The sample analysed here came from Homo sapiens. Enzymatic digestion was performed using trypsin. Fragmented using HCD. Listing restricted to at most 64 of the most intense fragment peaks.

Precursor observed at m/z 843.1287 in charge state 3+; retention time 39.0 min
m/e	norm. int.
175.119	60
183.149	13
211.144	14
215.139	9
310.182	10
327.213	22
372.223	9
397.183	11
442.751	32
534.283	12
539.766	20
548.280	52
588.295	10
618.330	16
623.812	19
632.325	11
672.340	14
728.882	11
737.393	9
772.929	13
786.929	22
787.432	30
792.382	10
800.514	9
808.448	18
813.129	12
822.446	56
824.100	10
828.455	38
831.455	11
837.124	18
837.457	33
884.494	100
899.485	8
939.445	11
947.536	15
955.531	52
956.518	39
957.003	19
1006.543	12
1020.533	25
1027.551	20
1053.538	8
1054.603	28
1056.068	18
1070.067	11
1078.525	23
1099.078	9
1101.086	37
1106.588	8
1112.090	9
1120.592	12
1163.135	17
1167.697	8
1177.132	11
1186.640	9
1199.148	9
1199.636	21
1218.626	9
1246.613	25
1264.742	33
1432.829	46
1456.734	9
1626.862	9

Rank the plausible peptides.
LGRFC(cam)GTFRPAPLVAPGNQVTLR, probability 99%

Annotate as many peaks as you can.
175.119 y1
183.149 int. PL-CO
211.144 int. PL
215.139 int. TL
327.213 b3
372.223 y3-NH3
397.183 int. PGNQ
442.751 y8^2
539.766 b9-NH3^2
548.280 b9^2
588.295 b10-NH3^2
623.812 b11-NH3^2
632.325 b11^2
672.340 b12-NH3^2
728.882 b13-NH3^2
737.393 b13^2
786.929 b14^2
787.432 b14^2 M+1
792.382 b7
822.446 b15^2
837.124 parent-H2O^3
837.457 parent-NH3^3
884.494 y8
899.485 b17^2
939.445 b8
947.536 y18^2
955.531 y9
1020.533 b19^2
1027.551 y19^2
1054.603 y10
1070.067 b20^2
1078.525 b9-NH3
1101.086 y20^2
1120.592 b21^2
1177.132 b22^2
1246.613 b11-NH3
1264.742 y12
1432.829 y14
1626.862 b15-NH3

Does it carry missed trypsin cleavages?
1, C-terminal to R3.

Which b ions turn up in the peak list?
b3, b7, b8, b9, b11, b13, b14, b15, b17, b19, b20, b21 and b22.

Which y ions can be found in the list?
y1, y8, y9, y10, y12, y14, y18, y19 and y20.

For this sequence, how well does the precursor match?
The mass error is 0.0 ppm, as the calculated m/z is 843.1287.